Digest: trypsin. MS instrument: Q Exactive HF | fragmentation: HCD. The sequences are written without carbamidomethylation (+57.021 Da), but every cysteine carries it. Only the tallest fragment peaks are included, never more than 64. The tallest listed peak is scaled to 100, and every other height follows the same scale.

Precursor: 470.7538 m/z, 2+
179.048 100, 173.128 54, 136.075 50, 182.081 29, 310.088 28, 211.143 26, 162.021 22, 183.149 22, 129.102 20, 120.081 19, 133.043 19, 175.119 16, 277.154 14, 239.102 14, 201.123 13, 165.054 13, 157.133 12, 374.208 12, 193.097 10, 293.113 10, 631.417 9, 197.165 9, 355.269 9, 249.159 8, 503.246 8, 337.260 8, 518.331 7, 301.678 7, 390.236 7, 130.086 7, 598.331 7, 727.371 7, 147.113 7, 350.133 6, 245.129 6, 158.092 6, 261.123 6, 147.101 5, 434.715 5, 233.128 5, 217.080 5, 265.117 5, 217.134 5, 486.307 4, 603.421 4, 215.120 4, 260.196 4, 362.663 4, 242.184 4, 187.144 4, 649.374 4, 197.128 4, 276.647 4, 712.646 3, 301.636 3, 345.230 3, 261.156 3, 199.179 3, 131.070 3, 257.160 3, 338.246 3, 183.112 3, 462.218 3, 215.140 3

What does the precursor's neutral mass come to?
939.493 Da, from (m/z − 1.00728) × 2.

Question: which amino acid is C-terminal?
Cysteine [C].

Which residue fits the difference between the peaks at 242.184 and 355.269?
The step is 113.085; leucine or isoleucine (L/I) has residue mass 113.084 and matches it.

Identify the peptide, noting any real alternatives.
1. KLIYIMC [probable]

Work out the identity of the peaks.
y(1) 179.048, y(2) 310.088, b(2) 242.184, b(3) 355.269, b(4) 518.331, b(5) 631.417, b(3)-H2O 337.260, b(3)-NH3 338.246, a(5) 603.421, int. LIY 390.236, imm(C(cam)) 133.043, imm(Y) 136.075

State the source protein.
Prostate and testis expressed protein 4 (Pate4, Q09098), residues 84 to 90.

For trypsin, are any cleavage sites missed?
After K1; 1 in total.

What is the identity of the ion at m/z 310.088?
The m/z 310.088 peak is y(2), meaning the last 2 residues (MC), charge 1+.

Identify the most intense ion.
The ion y(1) gives the peak at m/z 179.048; it corresponds to the last residue (C), charge 1+.